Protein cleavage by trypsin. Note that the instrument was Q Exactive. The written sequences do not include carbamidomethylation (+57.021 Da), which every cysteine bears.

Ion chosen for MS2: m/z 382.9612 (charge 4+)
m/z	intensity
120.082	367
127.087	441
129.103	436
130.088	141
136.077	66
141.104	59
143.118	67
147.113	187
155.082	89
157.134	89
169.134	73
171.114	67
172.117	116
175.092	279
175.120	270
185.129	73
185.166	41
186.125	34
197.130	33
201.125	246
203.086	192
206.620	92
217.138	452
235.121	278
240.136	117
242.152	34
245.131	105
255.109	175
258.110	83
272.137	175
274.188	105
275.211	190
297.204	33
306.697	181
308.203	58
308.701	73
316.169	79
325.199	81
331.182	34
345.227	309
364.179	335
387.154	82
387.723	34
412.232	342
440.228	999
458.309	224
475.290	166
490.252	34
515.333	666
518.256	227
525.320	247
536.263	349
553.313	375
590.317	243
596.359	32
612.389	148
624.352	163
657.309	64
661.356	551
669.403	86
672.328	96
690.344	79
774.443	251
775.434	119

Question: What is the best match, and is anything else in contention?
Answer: DRPAIAMIADAEKK (very strong, 99%)

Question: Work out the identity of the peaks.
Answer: 147.113 is y1, 275.211 is y2, 475.290 is y4, 590.317 is y5, 661.356 is y6, 331.182 is y6(2+), 774.443 is y7, 387.723 is y7(2+), 272.137 is b2, 440.228 is b4, 553.313 is b5, 624.352 is b6, 129.103 is y1-H2O, 130.088 is y1-NH3, 255.109 is b2-NH3, 412.232 is a4, 525.320 is a5, 596.359 is a6, 258.110 is ADA internal, 316.169 is IAM internal, 325.199 is RPA internal, 387.154 is ADAE internal

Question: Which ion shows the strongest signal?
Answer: Identity of m/z 440.228: b4 - the first 4 residues (DRPA), charge 1+.

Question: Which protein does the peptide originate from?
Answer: Bifunctional L-3-cyanoalanine synthase/cysteine synthase C1, mitochondrial (CYSC1, Q9S757), residues 91 to 104 (not unique: other genes encoding it, 1).

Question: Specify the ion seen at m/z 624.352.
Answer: The peak at m/z 624.352 is the ion b6, which here means the first 6 residues (DRPAIA), charge 1+.